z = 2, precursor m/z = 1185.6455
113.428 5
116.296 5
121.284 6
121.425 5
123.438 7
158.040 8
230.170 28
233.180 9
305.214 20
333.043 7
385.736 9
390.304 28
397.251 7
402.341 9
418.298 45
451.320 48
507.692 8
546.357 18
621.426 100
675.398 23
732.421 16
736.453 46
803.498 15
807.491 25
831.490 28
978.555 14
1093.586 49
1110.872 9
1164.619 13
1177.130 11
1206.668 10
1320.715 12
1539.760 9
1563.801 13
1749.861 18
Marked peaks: y1 +K(+304.21) (451.320); y3 +GI (621.426); y4 +N(+0.98) (736.453); y5 +A (807.491); y8 +NNE (1164.619); b1 +(+304.21)-I (418.298); b2 +Q (546.357); b3 +E (675.398); b4 +G (732.421); b5 +V (831.490); b6 +F (978.555); b7 +D (1093.586); b8 +I (1206.668); b9 +N (1320.715); b11 +NE (1563.801); b13 +AN(+0.98) (1749.861); a1 (390.304); a5 (803.498); p-NH3^2 (1177.130); cleaved tag (305.214)
Sequence: (+304.21)-IQEGVFDINNEAN(+0.98)GIK(+304.21) 0.99
PTMs: a TMTpro tag on the N-terminus, deamidation on N13 and a TMTpro tag on K16
Monoisotopic mass: 2369.2724 Da
Mass error: +1.7 ppm
Backbone bonds with an ion: 13 of 15

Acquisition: Organism(s): Mus musculus. Experimental condition: strain: C57BL/6J; genotype: wild type; mixed in run: ages 6, 15, 24 and 30 months. Proteins were subjected to digestion with trypsin. Measured on Orbitrap Fusion Lumos.